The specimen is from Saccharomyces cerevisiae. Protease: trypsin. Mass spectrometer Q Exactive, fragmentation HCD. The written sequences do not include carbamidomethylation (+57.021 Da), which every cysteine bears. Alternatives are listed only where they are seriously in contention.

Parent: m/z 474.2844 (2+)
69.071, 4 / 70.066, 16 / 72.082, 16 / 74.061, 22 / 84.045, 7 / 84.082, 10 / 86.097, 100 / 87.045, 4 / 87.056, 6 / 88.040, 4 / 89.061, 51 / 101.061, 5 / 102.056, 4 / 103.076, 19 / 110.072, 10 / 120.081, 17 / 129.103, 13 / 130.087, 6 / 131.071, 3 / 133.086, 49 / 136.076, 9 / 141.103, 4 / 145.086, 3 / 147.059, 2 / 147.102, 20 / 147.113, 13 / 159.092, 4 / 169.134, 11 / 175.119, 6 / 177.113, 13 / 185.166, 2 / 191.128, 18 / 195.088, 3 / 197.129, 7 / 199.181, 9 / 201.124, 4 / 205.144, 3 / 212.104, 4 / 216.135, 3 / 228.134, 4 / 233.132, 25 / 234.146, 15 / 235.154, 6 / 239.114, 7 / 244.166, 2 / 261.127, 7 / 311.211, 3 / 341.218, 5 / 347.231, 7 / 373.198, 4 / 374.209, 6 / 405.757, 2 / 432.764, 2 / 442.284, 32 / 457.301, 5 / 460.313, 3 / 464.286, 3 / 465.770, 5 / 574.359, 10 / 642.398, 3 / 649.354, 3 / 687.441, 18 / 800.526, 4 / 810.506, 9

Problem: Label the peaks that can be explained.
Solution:
147.11 → y1
234.15 → y2
347.23 → y3
460.31 → y4
574.36 → y5
687.44 → y6
800.53 → y7
261.13 → b2
374.21 → b3
129.10 → y1-H2O
130.09 → y1-NH3
216.14 → y2-H2O
197.13 → b2-CH4SO
233.13 → a2
442.28 → p-CH4SO²⁺
465.77 → p-NH3²⁺
341.22 → int(LLN)
84.08 → imm. K-NH3
86.10 → imm. L/I
87.06 → imm. N

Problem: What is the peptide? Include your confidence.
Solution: M[+15.9949]LLNILSK [0.99]

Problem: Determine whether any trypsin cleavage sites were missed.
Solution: No missed cleavages.